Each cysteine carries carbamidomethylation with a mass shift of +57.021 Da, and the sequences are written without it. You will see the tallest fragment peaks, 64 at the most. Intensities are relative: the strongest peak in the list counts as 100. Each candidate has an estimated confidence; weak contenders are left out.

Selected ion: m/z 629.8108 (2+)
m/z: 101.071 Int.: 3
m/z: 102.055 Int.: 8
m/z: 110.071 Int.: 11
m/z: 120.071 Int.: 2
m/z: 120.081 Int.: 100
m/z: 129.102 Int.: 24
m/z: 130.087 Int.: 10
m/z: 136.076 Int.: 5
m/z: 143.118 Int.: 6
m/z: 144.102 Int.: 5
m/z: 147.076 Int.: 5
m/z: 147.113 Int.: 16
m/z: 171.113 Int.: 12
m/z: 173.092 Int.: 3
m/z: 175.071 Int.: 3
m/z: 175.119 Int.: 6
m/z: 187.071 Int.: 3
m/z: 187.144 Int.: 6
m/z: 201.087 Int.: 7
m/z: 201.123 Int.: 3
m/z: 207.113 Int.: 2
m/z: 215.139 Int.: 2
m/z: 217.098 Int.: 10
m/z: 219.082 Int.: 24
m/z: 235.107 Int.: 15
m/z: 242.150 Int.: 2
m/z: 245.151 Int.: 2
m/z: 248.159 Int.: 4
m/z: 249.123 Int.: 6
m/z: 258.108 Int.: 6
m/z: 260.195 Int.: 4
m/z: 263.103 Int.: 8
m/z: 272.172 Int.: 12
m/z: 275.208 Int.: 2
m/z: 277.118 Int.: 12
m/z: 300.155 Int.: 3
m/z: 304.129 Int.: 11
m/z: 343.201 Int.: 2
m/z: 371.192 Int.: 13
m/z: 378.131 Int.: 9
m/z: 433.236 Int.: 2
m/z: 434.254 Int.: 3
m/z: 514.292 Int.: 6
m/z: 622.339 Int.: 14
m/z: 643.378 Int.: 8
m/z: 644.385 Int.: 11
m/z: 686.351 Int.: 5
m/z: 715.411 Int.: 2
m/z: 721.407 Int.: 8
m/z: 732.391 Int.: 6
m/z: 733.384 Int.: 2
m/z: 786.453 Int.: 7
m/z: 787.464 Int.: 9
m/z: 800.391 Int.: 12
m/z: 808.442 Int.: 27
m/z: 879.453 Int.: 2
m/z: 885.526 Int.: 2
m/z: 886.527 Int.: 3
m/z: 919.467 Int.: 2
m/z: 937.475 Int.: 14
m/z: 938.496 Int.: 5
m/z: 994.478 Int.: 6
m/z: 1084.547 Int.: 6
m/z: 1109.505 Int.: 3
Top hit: SSFESVSTSVTK, 0.99
Modified residues: none | Molecular formula: C53H87N13O22 | Mass error: -1.4 ppm | Intensity explained: 55% | Protein match: Microtubule-associated protein futsch (futsch, Q9W596) | Organism: Drosophila melanogaster | Measured neutral mass: 1257.607 Da | Order not shown by the fragments: S7-T8, S9-V10
Identified fragments: 102.06 [imm(E)], 120.08 [imm(F)], 129.10 [y1-H2O], 130.09 [y1-NH3], 147.08 [a2], 147.11 [y1], 175.07 [b2], 201.12 [VT internal], 207.11 [SF-CO internal], 217.10 [SF-H2O internal], 235.11 [SF internal], 248.16 [y2], 249.12 [FE-CO internal], 277.12 [FE internal], 304.13 [b3-H2O], 434.25 [y4], 622.34 [y6], 721.41 [y7], 808.44 [y8], 919.47 [y9-H2O], 937.48 [y9], 1084.55 [y10]

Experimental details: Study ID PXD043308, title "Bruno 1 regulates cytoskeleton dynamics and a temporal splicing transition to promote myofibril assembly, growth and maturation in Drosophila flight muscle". The sample comes from Drosophila melanogaster. Sample details: material: flight muscle. Protease: trypsin. MS2 spectra: HCD, acquired on Q Exactive HF.